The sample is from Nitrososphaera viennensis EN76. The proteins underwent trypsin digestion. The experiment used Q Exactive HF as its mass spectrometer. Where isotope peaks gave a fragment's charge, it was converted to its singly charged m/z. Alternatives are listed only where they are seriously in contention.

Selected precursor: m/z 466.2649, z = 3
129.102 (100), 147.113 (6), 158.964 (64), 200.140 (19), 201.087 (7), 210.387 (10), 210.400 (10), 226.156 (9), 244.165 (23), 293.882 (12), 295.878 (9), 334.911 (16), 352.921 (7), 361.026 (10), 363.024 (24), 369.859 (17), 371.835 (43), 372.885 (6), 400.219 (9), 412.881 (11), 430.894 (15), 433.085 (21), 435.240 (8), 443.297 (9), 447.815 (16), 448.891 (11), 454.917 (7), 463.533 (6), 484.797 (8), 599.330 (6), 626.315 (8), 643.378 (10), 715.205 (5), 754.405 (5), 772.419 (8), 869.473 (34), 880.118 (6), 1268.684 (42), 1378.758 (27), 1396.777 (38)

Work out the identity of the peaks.
y1: 147.113
y2: 244.165
y4: 443.297
y6: 643.378
y7: 772.419
y8: 869.473
y8^2: 435.240
y11^2: 599.330
y12: 1268.684
b2: 200.140
b4: 400.219
b7: 754.405
y1-H2O: 129.102
y2-H2O: 226.156
prec: 1396.777
int(PEAEAK): 626.315

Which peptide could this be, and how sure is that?
KAEAKPEAEAKPK (99%)